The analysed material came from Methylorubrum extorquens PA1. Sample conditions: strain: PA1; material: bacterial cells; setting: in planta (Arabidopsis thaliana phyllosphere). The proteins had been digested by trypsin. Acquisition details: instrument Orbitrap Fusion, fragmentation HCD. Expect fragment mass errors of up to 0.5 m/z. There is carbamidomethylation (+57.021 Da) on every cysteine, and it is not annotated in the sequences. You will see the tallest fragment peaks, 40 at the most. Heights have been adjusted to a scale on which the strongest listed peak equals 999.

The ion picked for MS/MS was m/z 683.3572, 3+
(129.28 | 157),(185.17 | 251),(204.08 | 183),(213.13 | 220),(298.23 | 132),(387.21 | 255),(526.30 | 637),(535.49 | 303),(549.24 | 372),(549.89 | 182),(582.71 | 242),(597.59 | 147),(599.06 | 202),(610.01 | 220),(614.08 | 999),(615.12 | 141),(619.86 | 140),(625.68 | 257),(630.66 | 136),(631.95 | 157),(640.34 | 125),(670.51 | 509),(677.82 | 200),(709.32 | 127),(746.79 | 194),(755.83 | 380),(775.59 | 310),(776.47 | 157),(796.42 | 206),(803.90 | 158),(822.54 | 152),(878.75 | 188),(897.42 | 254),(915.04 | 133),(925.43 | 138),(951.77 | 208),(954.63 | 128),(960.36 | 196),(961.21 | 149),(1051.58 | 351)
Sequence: YRVQLDQGHEIVAYTAGK 90%
Formula: C91H142N26O28
Monoisotopic mass: 2047.0487 Da
Intensity explained: 39%
Observed mass: 2047.050 Da
Fragment assignments: 204.08 -> y2 +GK, 709.32 -> y7, 822.54 -> y8 +I, 775.59 -> b6, 960.36 -> b8 +QG, 549.24 -> b9++ +H, 614.08 -> b10++ +E, 670.51 -> b11++ +I, 755.83 -> b13++ +VA, 951.77 -> b17++, 776.47 -> b6 isotope, 961.21 -> b8 isotope